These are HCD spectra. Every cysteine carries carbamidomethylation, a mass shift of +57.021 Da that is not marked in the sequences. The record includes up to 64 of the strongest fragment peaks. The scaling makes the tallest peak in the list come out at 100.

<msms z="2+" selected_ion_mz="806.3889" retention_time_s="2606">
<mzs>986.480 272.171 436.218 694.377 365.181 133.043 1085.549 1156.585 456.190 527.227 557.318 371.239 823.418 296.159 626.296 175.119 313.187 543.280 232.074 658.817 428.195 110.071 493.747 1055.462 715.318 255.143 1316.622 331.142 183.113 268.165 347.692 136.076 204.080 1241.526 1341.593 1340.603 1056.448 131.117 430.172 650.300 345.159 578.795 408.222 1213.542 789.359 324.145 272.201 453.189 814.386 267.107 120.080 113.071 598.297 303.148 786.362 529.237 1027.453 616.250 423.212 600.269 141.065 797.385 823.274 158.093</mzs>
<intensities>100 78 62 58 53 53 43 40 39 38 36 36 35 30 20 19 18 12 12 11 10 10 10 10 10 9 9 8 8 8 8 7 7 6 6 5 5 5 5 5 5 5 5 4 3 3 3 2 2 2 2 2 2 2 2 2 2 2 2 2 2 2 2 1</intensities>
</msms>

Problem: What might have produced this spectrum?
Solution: [Gln->pyro-Glu]-QALCAVYEHWVPR
Confidence in the match: 0.99

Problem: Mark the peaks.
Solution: 986.480 -> y7 | 272.171 -> y2 | 694.377 -> y5 | 133.043 -> immonium C(cam) | 1085.549 -> y8 | 1156.585 -> y9 | 456.190 -> b4 | 527.227 -> b5 | 557.318 -> y4 | 371.239 -> y3 | 823.418 -> y6 | 296.159 -> b3 | 626.296 -> b6 | 175.119 -> y1 | 543.280 -> y8^2 | 232.074 -> int(CA) | 658.817 -> y10^2 | 428.195 -> a4 | 110.071 -> immonium H | 493.747 -> y7^2 | 1055.462 -> b9 | 255.143 -> y2-NH3 | 1316.622 -> y10 | 331.142 -> int(CAV) | 268.165 -> a3 | 136.076 -> immonium Y | 204.080 -> int(CA-CO) | 1241.526 -> b10 | 1340.603 -> b11 | 430.172 -> int(YEH) | 650.300 -> y10-NH3^2 | 345.159 -> int(ALC) | 578.795 -> y9^2 | 1213.542 -> a10 | 789.359 -> b7 | 324.145 -> int(HW) | 453.189 -> int(EHW) | 267.107 -> int(EH) | 598.297 -> a6 | 529.237 -> int(VYEH) | 616.250 -> int(YEHW) | 423.212 -> int(HWV) | 797.385 -> precursor-H2O^2 | 158.093 -> y1-NH3

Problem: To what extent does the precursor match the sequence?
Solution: The theoretical m/z is 806.3905, which gives an error of -1.9 ppm.

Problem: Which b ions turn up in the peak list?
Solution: b3, b4, b5, b6, b7, b9, b10 and b11.